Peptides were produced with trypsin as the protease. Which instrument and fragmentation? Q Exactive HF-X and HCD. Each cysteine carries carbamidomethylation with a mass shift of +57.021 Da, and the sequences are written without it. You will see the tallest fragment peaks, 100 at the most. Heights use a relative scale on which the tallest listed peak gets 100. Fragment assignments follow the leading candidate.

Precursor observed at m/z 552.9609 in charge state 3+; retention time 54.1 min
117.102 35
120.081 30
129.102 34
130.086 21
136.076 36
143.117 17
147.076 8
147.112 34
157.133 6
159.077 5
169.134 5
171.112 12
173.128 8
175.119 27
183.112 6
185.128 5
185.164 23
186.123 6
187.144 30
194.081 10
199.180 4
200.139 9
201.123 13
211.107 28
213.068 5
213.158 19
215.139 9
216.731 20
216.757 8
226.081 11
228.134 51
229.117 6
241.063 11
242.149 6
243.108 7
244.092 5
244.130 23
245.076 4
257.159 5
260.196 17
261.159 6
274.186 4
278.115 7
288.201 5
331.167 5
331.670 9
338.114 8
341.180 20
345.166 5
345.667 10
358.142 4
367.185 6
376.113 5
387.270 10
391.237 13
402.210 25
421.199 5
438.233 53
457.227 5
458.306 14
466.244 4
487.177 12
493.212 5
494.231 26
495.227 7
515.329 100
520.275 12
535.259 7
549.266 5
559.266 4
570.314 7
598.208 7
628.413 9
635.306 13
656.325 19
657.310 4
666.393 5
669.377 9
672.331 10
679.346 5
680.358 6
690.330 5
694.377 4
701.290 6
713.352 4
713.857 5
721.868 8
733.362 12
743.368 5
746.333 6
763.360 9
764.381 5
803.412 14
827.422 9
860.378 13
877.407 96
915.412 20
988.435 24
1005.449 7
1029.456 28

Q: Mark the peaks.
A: y1+ at 175.119, a2+ at 187.144, b2+ at 215.139, int LGA at 242.149, int AGD at 244.092, y2-NH3+ at 257.159, y2+ at 274.186, y3+ at 387.270, y4+ at 458.306, y5+ at 515.329, y6+ at 628.413, b6+ at 672.331, y14-NH3++ at 713.352, y14-NH3++ isotope at 713.857, y14++ at 721.868, b15-NH3++ at 733.362, b7+ at 743.368, b9+ at 915.412, b10+ at 1029.456

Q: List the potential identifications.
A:
  TLDRGEAGDNLGALVR [99%]

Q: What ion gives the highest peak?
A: The ion at m/z 515.329 is y5+, corresponding to the last 5 residues (GALVR), charge 1+.